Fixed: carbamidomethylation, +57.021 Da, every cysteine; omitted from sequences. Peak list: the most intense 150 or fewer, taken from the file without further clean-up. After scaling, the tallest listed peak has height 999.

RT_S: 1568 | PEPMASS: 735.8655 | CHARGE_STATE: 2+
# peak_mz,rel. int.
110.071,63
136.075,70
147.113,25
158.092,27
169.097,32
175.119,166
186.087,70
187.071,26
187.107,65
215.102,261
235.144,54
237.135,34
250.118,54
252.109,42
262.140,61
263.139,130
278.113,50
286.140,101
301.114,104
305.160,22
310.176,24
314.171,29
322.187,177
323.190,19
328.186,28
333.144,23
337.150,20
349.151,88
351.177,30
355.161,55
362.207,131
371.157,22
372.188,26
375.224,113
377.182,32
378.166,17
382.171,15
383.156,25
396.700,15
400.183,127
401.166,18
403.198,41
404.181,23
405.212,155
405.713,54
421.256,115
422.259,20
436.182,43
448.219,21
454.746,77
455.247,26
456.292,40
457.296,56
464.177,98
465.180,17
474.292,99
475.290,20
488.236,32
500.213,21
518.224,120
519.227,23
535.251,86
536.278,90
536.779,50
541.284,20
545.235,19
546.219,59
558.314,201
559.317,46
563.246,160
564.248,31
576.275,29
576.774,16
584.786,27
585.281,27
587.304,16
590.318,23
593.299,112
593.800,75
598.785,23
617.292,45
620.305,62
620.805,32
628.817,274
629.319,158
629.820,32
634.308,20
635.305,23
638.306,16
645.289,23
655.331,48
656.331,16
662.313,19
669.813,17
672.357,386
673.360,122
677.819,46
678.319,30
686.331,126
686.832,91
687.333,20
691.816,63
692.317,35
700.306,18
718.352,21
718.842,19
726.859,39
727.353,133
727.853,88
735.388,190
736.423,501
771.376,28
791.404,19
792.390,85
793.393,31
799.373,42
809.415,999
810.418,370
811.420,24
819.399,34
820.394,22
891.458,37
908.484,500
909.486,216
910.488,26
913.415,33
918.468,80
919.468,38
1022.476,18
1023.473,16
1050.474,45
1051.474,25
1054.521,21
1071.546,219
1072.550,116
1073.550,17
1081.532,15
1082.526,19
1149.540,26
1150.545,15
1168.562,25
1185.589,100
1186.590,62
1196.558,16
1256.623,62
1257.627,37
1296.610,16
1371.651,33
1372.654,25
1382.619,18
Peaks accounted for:
ion	m/z
y1 +R	175.119
y2 +F	322.187
y3 +V	421.256
y4 +H	558.314
y5 +N	672.357
y6 +H	809.415
y6²⁺	405.212
y7 +V	908.484
y7²⁺	454.746
y8 +Y	1071.546
y8²⁺	536.278
y9 +N	1185.589
y9²⁺	593.299
y10 +A	1256.623
y10²⁺	628.817
y11 +D	1371.651
y11²⁺	686.331
b2 +VD	215.102
b3 +A	286.140
b4 +N	400.183
b5 +Y	563.246
b6 +V	662.313
b7 +H	799.373
b8 +N	913.415
b9 +H	1050.474
b10 +V	1149.540
b11 +F	1296.610
y1-NH3	158.092
y2-NH3	305.160
y4-NH3	541.284
y5-NH3	655.331
y6-NH3	792.390
y6-NH3²⁺	396.700
y7-NH3	891.458
y8-NH3	1054.521
y9-NH3	1168.562
y9-NH3²⁺	584.786
y10-NH3²⁺	620.305
y11-NH3²⁺	677.819
b4-H2O	382.171
b4-NH3	383.156
b5-H2O	545.235
b5-NH3	546.219
b6-NH3	645.289
a2	187.107
a4	372.188
a5	535.251
a7	771.376
a9	1022.476
precursor-H2O²⁺	726.859
precursor-NH3²⁺	727.353
internal AN	186.087
internal DA	187.071
internal YV-CO	235.144
internal VH	237.135
internal NY-CO	250.118
internal HN	252.109
internal YV	263.139
internal NY	278.113
internal DAN	301.114
internal ANY	349.151
internal VHN	351.177
internal NYV	377.182
internal ANYV	448.219
internal DANY	464.177
internal VHNH	488.236
imm H	110.071
imm Y	136.075
y2 iso1	323.190
y6²⁺ iso1	405.713
y3 iso1	422.259
y7²⁺ iso1	455.247
internal DANY iso1	465.180
y8²⁺ iso1	536.779
y4 iso1	559.317
b5 iso1	564.248
y9²⁺ iso1	593.800
y10-NH3²⁺ iso1	620.805
y10²⁺ iso1	629.319
y10²⁺ iso2	629.820
y5-NH3 iso1	656.331
y5 iso1	673.360
y11-NH3²⁺ iso1	678.319
y11²⁺ iso1	686.832
y11²⁺ iso2	687.333
precursor-NH3²⁺ iso1	727.853
y6-NH3 iso1	793.393
y6 iso1	810.418
y6 iso2	811.420
y7 iso1	909.486
y7 iso2	910.488
a9 iso1	1023.473
b9 iso1	1051.474
y8 iso1	1072.550
y8 iso2	1073.550
b10 iso1	1150.545
y9 iso1	1186.590
y10 iso1	1257.627
y11 iso1	1372.654
Peptide call: VDANYVHNHVFR (prob. 99%)
Molecular formula: C66H95N21O18
Monoisotopic mass: 1469.7164 Da
Explained intensity: 78%
Cleavages seen: 11 of 11
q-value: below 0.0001
Measured neutral mass: 1469.716 Da
Residues the ladder does not order: none

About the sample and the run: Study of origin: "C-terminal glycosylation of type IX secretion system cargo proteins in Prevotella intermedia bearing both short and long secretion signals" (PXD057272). Taxon: Prevotella intermedia ATCC 25611 = DSM 20706. Sample conditions: strain: ATCC 25611; medium: brain-heart infusion and tryptic soy broth with hemin, vitamin K and cysteine; time: 24 h growth. Proteolysis: trypsin. Spectra from Orbitrap Fusion Lumos.